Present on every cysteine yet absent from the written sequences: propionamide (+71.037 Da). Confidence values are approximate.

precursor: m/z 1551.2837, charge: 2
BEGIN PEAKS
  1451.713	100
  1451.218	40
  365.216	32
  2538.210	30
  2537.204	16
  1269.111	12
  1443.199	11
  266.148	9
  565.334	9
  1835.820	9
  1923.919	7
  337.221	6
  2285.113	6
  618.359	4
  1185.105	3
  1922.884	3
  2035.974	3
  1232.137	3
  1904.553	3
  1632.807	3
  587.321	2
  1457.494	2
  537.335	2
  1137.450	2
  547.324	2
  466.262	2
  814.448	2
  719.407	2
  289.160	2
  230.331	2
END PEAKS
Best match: TVPPAVPGVTFLSGGQSEEEASFNLNAINR - 90%
Formula: C136H213N37O46
Monoisotopic mass: 3100.5465 Da
Mass error: +2.0 ppm
Matched intensity: 84%
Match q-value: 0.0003
Protein match: Fructose-bisphosphate aldolase C (ALDOC, P09972)
Protein positions: 260-289
Taxon: Homo sapiens
Annotated peaks:
| m/z | ion |
|---|---|
| 1451.713 | y28++ iso1 |
| 1451.218 | y28++ |
| 365.216 | internal-VPPA |
| 2538.210 | y24 iso1 |
| 2537.204 | y24 |
| 1269.111 | y24++ |
| 266.148 | internal-PPA |
| 565.334 | b6 |
| 1835.820 | y17 |
| 1922.884 | y18 |
| 2035.974 | y19 |
| 587.321 | y5 |
| 537.335 | a6 |
| 547.324 | b6-H2O |
| 466.262 | b5 |
| 814.448 | y7 |
| 719.407 | b8 |
| 289.160 | y2 |

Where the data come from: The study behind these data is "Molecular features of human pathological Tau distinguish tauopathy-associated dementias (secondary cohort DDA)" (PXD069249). Organism(s): Homo sapiens. Sample details: material: brain tissue, Brodmann area 39; extract: sarkosyl-insoluble fraction; clinical group: Pick's disease. The proteins were cleaved with trypsin. Mass spectrometer Q Exactive HF, fragmentation HCD.